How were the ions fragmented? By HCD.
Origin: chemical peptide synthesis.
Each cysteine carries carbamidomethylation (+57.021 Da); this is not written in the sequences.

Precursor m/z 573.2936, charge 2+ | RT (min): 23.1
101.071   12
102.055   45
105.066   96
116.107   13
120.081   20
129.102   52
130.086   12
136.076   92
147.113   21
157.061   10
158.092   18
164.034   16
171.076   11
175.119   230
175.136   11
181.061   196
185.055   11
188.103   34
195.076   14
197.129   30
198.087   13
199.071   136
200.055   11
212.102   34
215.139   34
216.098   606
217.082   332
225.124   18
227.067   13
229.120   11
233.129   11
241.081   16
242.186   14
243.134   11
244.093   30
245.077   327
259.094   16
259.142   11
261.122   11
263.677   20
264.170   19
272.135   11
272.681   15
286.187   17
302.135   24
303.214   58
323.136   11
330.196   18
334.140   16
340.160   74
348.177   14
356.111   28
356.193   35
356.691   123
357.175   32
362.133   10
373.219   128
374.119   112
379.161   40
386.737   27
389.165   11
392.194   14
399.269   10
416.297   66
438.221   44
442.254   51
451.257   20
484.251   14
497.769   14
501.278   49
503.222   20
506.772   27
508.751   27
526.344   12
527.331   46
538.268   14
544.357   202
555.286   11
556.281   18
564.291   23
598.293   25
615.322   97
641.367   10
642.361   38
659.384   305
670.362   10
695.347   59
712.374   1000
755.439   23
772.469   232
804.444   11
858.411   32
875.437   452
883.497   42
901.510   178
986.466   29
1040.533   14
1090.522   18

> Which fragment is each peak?
m/z 175.119: y1
m/z 303.214: y2
m/z 416.297: y3
m/z 544.357: y4
m/z 272.681: y4 2+
m/z 659.384: y5
m/z 330.196: y5 2+
m/z 772.469: y6
m/z 386.737: y6 2+
m/z 901.510: y7
m/z 451.257: y7 2+
m/z 245.077: b2
m/z 374.119: b3
m/z 158.092: y1-NH3
m/z 286.187: y2-NH3
m/z 399.269: y3-NH3
m/z 526.344: y4-H2O
m/z 527.331: y4-NH3
m/z 264.170: y4-NH3 2+
m/z 641.367: y5-H2O
m/z 642.361: y5-NH3
m/z 755.439: y6-NH3
m/z 883.497: y7-H2O
m/z 442.254: y7-H2O 2+
m/z 506.772: y8-H2O 2+
m/z 227.067: b2-H2O
m/z 356.111: b3-H2O
m/z 217.082: a2
m/z 564.291: parent-H2O 2+
m/z 357.175: LDQ internal
m/z 101.071: imm. Q
m/z 102.055: imm. E

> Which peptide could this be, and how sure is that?
DEELDQLKR
Reliability: 0.99